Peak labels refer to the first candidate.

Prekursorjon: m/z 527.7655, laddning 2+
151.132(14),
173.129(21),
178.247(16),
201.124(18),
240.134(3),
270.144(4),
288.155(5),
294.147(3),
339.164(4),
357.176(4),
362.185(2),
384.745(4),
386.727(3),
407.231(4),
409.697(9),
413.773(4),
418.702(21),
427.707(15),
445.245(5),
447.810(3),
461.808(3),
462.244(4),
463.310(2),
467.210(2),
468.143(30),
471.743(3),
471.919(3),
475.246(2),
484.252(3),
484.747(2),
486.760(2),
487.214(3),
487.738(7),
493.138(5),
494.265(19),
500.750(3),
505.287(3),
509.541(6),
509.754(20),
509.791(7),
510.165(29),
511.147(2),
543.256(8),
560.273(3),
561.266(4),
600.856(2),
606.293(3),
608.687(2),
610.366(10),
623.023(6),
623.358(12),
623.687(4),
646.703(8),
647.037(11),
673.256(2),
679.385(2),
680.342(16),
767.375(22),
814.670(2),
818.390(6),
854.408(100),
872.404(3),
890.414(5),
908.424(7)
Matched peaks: a2+ = 173.129 | b2+ = 201.124 | b3-H2O+ = 270.144 | b3+ = 288.155 | y2+ = 294.147 | y3+ = 407.231 | y7-H2O++ = 418.702 | y7++ = 427.707 | y8-H2O++ = 475.246 | y8++ = 484.252 | y6+ = 767.375 | y7+ = 854.408 | b8-NH3+ = 872.404
Assignment: SLSECKIQF
Estimated probability: 0.98
Modified residues: none
Molecular formula: C46H75N11O15S
Precursor error: -0.0 ppm
Intensity explained: 39%
Bonds covered: 5 of 8
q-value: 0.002
Neutral mass: 1053.516 Da
Order not shown by the fragments: E4-K6, Q8-F9

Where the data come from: The sample was taken from Homo sapiens. Sample conditions: material: CD34-enriched hematopoietic progenitor cells from mobilized blood; clinical group: benign (no hematological malignancy); extract: HLA class I peptides (W6/32 immunoaffinity); method: nano-LC-MS/MS, Orbitrap Fusion Lumos, CID, positive. No protease step here; the peptides were measured undigested. The spectra were recorded with CID fragmentation.